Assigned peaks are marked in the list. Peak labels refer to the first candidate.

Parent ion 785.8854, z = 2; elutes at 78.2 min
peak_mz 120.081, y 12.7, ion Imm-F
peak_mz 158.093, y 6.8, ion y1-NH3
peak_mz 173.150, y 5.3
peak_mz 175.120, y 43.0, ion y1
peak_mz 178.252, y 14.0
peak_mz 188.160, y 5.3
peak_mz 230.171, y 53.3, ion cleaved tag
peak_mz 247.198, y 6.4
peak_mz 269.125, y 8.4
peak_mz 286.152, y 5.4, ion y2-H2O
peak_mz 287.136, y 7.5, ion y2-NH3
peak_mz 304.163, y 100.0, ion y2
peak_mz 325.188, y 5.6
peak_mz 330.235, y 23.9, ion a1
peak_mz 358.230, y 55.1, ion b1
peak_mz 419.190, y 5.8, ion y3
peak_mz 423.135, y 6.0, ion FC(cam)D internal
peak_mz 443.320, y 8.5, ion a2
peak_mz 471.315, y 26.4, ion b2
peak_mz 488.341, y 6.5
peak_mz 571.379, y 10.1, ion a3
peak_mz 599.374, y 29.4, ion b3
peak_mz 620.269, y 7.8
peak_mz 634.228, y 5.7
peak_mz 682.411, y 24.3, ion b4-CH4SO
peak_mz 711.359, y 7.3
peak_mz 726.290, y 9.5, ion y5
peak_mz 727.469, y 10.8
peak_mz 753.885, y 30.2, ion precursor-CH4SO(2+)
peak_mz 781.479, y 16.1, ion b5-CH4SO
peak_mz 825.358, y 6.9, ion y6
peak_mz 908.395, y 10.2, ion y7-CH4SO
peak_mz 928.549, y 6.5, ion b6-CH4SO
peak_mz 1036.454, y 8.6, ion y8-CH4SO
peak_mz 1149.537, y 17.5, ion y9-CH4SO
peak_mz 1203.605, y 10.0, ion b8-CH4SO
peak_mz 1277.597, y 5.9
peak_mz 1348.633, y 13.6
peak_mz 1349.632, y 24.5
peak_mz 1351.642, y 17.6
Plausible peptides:
- (tmt)-QLQM(ox)VFC(cam)DER, 0.99
Mass error: +5.1 ppm; Explained intensity: 79%; Backbone bonds with an ion: 8 of 9; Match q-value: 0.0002; Protein: Acetolactate synthase (Dhaf_2482, B8FU96); Taxon: Desulfitobacterium hafniense; Measured neutral mass: 1569.756 Da

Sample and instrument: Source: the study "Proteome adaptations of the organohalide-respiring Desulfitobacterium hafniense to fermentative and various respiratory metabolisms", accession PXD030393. Sample origin: Desulfitobacterium hafniense DCB-2. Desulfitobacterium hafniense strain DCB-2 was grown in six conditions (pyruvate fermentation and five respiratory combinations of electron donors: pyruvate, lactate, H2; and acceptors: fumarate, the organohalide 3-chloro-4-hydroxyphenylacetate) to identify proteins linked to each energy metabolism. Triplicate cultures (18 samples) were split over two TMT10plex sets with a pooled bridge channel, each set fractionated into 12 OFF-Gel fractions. Recorded for this sample: strain: DCB-2; material: cells; extract: OFF-Gel peptide fraction; fraction: 02. The proteins underwent trypsin digestion. The instrument was Orbitrap Fusion Lumos, and the fragmentation method was HCD.